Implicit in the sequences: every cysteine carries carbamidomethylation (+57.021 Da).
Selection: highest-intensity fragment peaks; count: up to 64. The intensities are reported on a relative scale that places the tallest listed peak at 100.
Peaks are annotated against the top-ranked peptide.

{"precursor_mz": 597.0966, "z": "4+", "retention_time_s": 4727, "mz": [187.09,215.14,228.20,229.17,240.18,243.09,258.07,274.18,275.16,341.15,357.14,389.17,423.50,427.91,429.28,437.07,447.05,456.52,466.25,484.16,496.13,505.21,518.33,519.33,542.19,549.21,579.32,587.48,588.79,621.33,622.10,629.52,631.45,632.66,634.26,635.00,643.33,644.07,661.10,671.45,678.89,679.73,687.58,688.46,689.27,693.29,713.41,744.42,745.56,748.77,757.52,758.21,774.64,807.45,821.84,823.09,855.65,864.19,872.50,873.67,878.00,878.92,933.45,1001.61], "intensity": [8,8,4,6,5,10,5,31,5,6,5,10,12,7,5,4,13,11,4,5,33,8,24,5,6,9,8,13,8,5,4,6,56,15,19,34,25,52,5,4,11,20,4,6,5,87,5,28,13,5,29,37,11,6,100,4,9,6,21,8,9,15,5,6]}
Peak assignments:
228.20	a(2)+
274.18	y(2)+
389.17	y(3)+
496.13	b(9)++
518.33	y(4)+
519.33	y(4)+ 13C
631.45	y(5)+
643.33	b(12)++
693.29	b(13)++
744.42	y(6)+
745.56	y(6)+ 13C
757.52	b(14)++
821.84	b(15)++
872.50	y(7)+
873.67	y(7)+ 13C
878.00	b(16)++
1001.61	y(8)+
ID: RVVLPTRPAPPTVEQILEDVR
Match probability: 99%
Mods: none; Chemical formula: C106H181N31O31; Share of listed intensity explained: 51%; Cleavages seen: 9 of 20; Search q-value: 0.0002; Organism: Mus musculus

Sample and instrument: The sample originates from Mus musculus. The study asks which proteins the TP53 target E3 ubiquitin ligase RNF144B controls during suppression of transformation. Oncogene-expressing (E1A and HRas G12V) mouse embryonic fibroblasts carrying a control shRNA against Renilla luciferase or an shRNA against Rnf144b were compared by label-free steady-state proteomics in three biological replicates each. Digestion of the proteins employed trypsin. Which instrument and fragmentation? Orbitrap Eclipse and HCD. The fragment scans are low resolution (about ±0.5 m/z).